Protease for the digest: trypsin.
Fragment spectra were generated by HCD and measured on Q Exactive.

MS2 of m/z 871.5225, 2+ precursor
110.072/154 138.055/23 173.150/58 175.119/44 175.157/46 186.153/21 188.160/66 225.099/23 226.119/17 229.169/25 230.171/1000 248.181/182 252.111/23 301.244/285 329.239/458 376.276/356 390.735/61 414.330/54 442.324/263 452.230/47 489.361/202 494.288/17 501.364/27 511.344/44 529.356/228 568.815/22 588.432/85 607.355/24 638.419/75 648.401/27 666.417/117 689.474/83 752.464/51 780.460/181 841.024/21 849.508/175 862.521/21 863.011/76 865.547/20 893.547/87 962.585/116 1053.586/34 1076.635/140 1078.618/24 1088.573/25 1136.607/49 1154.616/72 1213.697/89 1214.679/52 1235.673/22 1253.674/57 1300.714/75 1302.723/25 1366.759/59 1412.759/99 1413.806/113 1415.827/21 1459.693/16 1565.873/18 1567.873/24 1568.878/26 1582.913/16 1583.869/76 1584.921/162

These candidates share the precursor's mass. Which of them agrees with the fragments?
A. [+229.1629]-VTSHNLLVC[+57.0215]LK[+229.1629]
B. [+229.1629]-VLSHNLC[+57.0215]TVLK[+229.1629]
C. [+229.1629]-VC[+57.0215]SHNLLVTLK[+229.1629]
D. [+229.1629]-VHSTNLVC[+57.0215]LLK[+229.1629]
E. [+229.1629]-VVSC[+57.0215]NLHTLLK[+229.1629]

The answer is [+229.1629]-VLSHNLC[+57.0215]TVLK[+229.1629], option B. Totals of matched b and y ions: 6 for A, 22 for B, 8 for C, 6 for D and 6 for E.

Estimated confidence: high
Marked peaks:
| m/z | ion |
|---|---|
| 110.07 | imm(H) |
| 225.10 | internal SH |
| 230.17 | cleaved tag |
| 252.11 | internal HN |
| 301.24 | a1 |
| 329.24 | b1 |
| 376.28 | y1 |
| 390.74 | b5++ |
| 414.33 | a2 |
| 442.32 | b2 |
| 489.36 | y2 |
| 501.36 | a3 |
| 511.34 | b3-H2O |
| 529.36 | b3 |
| 568.82 | b8-H2O++ |
| 588.43 | y3 |
| 607.36 | y8++ |
| 638.42 | a4 |
| 648.40 | b4-H2O |
| 666.42 | b4 |
| 689.47 | y4 |
| 752.46 | a5 |
| 780.46 | b5 |
| 849.51 | y5 |
| 862.52 | parent-H2O++ |
| 863.01 | parent-NH3++ |
| 865.55 | a6 |
| 893.55 | b6 |
| 962.59 | y6 |
| 1053.59 | b7 |
| 1076.64 | y7 |
| 1136.61 | b8-H2O |
| 1154.62 | b8 |
| 1213.70 | y8 |
| 1235.67 | b9-H2O |
| 1253.67 | b9 |
| 1300.71 | y9 |
| 1366.76 | b10 |
| 1413.81 | y10 |